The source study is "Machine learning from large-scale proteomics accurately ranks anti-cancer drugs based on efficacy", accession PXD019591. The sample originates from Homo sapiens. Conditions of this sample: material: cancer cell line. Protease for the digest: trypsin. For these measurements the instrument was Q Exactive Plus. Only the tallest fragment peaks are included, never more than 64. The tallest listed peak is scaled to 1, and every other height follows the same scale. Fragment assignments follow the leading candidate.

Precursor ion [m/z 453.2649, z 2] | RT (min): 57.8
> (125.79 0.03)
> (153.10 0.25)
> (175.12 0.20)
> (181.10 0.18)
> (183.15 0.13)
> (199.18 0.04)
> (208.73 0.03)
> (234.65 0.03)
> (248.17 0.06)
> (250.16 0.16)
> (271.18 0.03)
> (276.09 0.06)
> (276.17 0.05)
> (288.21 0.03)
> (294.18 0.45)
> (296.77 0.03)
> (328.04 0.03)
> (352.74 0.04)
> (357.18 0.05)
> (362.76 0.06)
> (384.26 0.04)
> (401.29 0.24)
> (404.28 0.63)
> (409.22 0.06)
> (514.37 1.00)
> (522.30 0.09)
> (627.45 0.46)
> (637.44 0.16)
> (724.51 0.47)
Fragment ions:
| m/z | ion |
|---|---|
| 175.12 | y1 |
| 181.10 | b2-H3PO4 |
| 271.18 | y2-NH3 |
| 288.21 | y2 |
| 294.18 | b3-H3PO4 |
| 362.76 | y6++ |
| 384.26 | y3-NH3 |
| 401.29 | y3 |
| 404.28 | prec-H3PO4++ |
| 514.37 | y4 |
| 627.45 | y5 |
| 724.51 | y6 |
Hits: {"T(+79.97)PILLIR": "99%"}
Calculated monoisotopic mass: 904.5147 Da
Precursor mass error: +0.6 ppm
Matched intensity: 75%
Bond coverage: 6 of 6
Source protein: Protein-lysine 6-oxidase (LOX, P28300)
Position in protein: 89-95
Taxon: Homo sapiens
Precursor neutral mass: 904.515 Da